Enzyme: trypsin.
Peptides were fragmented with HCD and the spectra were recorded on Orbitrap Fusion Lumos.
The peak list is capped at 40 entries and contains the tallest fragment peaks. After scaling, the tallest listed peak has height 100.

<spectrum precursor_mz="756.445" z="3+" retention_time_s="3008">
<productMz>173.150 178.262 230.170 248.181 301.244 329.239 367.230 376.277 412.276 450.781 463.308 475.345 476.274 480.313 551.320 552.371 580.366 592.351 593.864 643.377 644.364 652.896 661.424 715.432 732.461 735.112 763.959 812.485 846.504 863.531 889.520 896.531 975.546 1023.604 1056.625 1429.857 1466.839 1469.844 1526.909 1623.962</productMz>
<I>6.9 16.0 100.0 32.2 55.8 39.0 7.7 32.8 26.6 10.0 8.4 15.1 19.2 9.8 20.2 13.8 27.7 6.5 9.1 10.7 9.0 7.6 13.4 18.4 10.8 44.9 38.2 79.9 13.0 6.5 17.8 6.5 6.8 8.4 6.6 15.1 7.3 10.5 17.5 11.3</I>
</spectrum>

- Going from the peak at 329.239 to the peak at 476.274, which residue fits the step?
  Observed 147.035, residue mass 147.035, matched to methionine (M) with oxidation.

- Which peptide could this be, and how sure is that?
  (tmt)-VM(ox)PAPPPK(tmt)ENAWVK(tmt)
Posterior probability: 99%

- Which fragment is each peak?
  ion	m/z
tag ion	230.170
y10(2+)	812.485
a1	301.244
parent-CH4SO(3+)	735.112
b1	329.239
y9(2+)	763.959
y1	376.277
b4-CH4SO	580.366
b2-CH4SO	412.276
b2	476.274
y8(2+)	715.432
y9	1526.909
y8	1429.857
y2	475.345
int PPK(tmt)	552.371
y3	661.424
y5	846.504
y10	1623.962
y4	732.461
b4	644.364
y6	975.546
y12(2+)	896.531

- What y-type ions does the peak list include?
  y1, y2, y3, y4, y5, y6, y8, y9, y10 and y12.

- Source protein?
  Eukaryotic translation initiation factor 4B (Eif4b, G3IH96), residues 478 to 491.